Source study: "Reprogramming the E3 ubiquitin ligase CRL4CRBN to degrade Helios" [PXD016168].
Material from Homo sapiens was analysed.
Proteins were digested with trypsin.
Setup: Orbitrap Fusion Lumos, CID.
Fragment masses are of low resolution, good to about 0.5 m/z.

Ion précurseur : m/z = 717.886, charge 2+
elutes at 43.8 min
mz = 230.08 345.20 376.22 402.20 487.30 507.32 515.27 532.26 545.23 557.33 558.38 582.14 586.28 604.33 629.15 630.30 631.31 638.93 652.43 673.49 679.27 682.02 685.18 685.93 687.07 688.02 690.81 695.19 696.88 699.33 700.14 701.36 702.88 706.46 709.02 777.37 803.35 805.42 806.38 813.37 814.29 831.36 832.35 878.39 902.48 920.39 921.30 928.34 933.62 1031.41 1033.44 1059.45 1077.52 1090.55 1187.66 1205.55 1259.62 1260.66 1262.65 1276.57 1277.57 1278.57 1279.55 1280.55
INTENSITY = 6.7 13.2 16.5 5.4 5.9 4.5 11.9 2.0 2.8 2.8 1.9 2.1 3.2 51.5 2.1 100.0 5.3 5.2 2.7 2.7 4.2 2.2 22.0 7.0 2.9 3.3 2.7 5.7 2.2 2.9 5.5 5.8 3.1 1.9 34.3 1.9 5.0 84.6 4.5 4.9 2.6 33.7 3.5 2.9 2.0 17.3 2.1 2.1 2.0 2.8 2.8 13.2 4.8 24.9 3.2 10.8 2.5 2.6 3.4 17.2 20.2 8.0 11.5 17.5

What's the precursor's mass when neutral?
Mass (neutral) 1433.757 Da, computed as (m/z − 1.00728) × 2.

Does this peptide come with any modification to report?
Yes, this peptide has a TMT 6/10/11-plex tag on the N-terminus and a TMT 6/10/11-plex tag on K9.

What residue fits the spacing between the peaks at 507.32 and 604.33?
The residue mass of proline (P) is 97.05, which matches the gap of 97.01.

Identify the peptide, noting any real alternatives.
  (tmt)-DGLDSNPMK(tmt): 0.99

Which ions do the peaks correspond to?
- 630.30: b4
- 805.42: y5
- 604.33: y3
- 709.02: p-18^2
- 831.36: b6
- 1090.55: y8
- 920.39: y6
- 376.22: y1
- 345.20: b1
- 1059.45: b8
- 515.27: b3
- 487.30: a3
- 701.36: y4-17
- 402.20: b2
- 631.31: b4 M+1
- 803.35: a6
- 813.37: b6-18
- 507.32: y2
- 806.38: y5 M+1
- 832.35: b6 M+1
- 586.28: y3-18
- 699.33: b5-18
- 1033.44: y7
- 928.34: b7
- 921.30: y6 M+1
- 902.48: y6-18

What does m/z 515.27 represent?
m/z 515.27 is assigned as b3, that is, the first 3 residues (DGL), charge 1+.

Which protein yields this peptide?
Cannabinoid receptor 2 (CNR2, P34972), residues 15 to 23.